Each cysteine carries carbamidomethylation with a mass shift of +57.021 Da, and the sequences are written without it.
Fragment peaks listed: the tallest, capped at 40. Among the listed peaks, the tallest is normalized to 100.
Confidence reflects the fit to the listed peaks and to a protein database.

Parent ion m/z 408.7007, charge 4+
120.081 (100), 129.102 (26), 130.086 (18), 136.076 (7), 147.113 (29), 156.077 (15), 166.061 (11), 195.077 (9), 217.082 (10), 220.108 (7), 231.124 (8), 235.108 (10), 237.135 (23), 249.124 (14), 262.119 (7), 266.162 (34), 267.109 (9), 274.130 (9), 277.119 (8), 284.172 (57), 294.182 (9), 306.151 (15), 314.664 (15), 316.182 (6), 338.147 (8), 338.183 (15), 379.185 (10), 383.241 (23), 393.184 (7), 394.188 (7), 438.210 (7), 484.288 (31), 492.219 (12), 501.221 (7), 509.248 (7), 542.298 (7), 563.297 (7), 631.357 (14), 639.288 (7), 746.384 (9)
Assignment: [+43.0058]-KHEAFETDFTVHK 0.99
Modified residues: carbamylation on the N-terminus; Elemental formula: C73H106N20O23; Mass error: -0.2 ppm; Intensity explained: 76%; Bond coverage: 9 of 12; From protein: Spectrin alpha chain, non-erythrocytic 1 (SPTAN1, Q13813); Residues: 1911-1923; Protein's organism: Homo sapiens; Observed mass: 1630.774 Da; Stretches of unproven order: K1-E3, F5-E6
Matched peaks:
y1 +K 147.113
y2 +H 284.172
y3 +V 383.241
y4 +T 484.288
y5 +F 631.357
y5++ 316.182
y6 +D 746.384
b3 +[+43.0058]-KHE 438.210
b4 +A 509.248
b6++ +FE 393.184
b8++ +TD 501.221
y1-H2O 129.102
y1-NH3 130.086
y2-H2O 266.162
b4-NH3 492.219
b5-NH3 639.288
int TD 217.082
int VH 237.135
int FT 249.124
int HE 267.109
int FE 277.119
int HEA 338.147
int TVH 338.183
immonium F 120.081

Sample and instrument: Sample source (organism): Homo sapiens. Sample details: clinical group: histologically normal; time: adult; material: CD4+ T cells; extract: basic reversed-phase peptide fractionation; method: basic reversed-phase fractionation, LTQ Orbitrap Elite; fraction: 17. The protease used was trypsin. MS2 fragmentation method: HCD.